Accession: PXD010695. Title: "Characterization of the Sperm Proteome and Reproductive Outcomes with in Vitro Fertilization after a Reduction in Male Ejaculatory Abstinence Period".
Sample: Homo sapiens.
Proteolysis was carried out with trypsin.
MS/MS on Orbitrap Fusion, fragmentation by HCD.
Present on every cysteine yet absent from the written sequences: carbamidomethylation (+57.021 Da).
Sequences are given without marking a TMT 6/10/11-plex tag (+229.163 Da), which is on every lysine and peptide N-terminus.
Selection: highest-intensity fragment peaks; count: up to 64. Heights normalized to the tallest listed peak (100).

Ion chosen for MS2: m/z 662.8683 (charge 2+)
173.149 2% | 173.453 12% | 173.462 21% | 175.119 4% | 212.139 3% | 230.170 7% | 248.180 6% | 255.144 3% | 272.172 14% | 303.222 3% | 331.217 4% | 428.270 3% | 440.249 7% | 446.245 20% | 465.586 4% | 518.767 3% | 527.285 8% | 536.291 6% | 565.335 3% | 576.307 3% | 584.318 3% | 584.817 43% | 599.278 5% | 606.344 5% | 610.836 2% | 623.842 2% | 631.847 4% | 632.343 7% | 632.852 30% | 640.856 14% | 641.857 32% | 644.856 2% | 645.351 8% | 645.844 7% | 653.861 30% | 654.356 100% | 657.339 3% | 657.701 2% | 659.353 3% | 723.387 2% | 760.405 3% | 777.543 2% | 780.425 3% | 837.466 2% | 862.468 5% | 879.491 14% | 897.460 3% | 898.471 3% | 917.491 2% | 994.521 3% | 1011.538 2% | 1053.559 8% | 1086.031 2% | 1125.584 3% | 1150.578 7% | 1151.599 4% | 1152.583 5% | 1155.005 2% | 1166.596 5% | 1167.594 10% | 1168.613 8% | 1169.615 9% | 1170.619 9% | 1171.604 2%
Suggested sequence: TDVNTHRPR 99%
Calculated monoisotopic mass: 1323.7210 Da
Mass error: +0.8 ppm
Bonds covered: 8 of 8
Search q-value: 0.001
Neutral mass: 1323.722 Da
Order not shown by the fragments: none
Explained peaks:
175.119	y1
272.172	y2
428.270	y3
565.335	y4
780.425	y6
879.491	y7
440.249	y7^2+
994.521	y8
331.217	b1
446.245	b2
659.353	b4
760.405	b5
897.460	b6
1053.559	b7
527.285	b7^2+
255.144	y2-NH3
862.468	y7-NH3
518.767	b7-NH3^2+
303.222	a1
653.861	p-H2O^2+
654.356	p-NH3^2+
230.170	tag ion